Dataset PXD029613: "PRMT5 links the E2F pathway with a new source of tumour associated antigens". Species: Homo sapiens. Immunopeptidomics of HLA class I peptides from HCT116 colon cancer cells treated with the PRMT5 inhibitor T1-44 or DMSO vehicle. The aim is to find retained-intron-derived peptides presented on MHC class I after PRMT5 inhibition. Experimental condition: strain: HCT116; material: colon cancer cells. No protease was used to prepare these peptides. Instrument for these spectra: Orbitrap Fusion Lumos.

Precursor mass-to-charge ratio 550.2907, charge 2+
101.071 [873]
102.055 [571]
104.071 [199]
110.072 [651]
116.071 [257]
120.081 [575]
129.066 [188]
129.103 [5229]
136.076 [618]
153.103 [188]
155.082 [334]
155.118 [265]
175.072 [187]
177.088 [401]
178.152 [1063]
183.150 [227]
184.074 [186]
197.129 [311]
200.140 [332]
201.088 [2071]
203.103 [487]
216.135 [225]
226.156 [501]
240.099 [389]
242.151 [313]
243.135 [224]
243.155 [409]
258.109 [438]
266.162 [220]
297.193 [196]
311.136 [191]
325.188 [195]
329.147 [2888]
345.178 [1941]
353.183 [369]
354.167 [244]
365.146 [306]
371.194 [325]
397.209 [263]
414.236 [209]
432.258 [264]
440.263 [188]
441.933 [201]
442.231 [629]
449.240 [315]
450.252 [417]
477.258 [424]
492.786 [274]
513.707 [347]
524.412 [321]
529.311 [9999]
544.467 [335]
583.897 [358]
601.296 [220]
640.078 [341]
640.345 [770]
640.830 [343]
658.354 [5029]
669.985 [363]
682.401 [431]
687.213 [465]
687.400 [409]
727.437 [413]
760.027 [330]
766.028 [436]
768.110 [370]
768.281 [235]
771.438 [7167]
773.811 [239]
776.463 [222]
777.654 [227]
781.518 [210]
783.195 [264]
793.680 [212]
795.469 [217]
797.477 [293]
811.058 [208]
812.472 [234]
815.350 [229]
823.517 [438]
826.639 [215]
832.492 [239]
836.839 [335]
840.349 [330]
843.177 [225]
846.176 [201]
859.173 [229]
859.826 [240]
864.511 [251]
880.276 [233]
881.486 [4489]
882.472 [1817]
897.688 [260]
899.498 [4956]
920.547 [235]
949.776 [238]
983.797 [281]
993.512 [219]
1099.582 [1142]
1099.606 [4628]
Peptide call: AEQLEPRVSA
Match confidence: near certain, 99%
Calculated mass: 1098.5669 Da
Precursor error: -0.1 ppm
Explained intensity: 58%
Bond coverage: 6 of 9
Protein: Pre-mRNA-splicing factor 38A (PRPF38A, Q8NAV1)
Species: Homo sapiens
Measured neutral mass: 1098.567 Da
Identified fragments: y2 (177.09), y4 (432.26), y5 (529.31), y6 (658.35), y7 (771.44), y8 (899.50), y8^2+ (450.25), b2 (201.09), b3 (329.15), b4 (442.23), y6-H2O (640.35), y8-H2O (881.49), y8-NH3 (882.47), b3-H2O (311.14), b9-NH3 (993.51), a4 (414.24), p (1099.58), internal EQ-H2O (240.10), internal QL (242.15), internal LE (243.14), internal EQ (258.11), internal EQL-H2O (353.18), internal EQL (371.19), internal PRVS (440.26), immonium Q (101.07), immonium E (102.06)